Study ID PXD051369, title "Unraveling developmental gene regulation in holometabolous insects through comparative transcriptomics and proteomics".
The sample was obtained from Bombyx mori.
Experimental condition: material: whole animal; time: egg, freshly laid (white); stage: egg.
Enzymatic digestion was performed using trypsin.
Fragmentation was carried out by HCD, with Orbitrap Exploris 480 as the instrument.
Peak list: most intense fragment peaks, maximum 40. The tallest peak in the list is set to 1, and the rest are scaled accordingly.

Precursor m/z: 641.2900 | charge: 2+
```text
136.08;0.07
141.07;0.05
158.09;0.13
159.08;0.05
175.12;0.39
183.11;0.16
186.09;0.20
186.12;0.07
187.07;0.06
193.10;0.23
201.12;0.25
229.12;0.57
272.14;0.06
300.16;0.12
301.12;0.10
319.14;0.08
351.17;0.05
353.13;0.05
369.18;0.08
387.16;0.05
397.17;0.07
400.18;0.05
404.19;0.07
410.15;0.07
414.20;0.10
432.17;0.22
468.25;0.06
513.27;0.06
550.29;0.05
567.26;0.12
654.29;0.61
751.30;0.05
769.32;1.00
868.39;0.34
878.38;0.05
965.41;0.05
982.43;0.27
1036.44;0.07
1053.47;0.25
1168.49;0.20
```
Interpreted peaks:
769.32	y6
654.29	y5
229.12	b2
175.12	y1
868.39	y7
982.43	y8
1053.47	y9
201.12	a2
186.09	internal-AN
1168.49	y10
158.09	y1-NH3
567.26	y4
300.16	b3
301.12	internal-DAN
414.20	b4
404.19	y3
1036.44	y9-NH3
136.08	imm Y
397.17	b4-NH3
187.07	internal-DA
272.14	y2-H2O
513.27	b5
751.30	y6-H2O
965.41	y8-NH3
387.16	y3-NH3
159.08	internal-DA-CO
400.18	internal-DANV
Suggested sequence: LDANVDSYNDR (secure, 99%)
Mods: none; Elemental formula: C52H80N16O22; Calculated mass: 1280.5633 Da; Share of listed intensity explained: 81%; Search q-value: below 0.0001; Protein: 30K protein 16 (101739675, H9B449)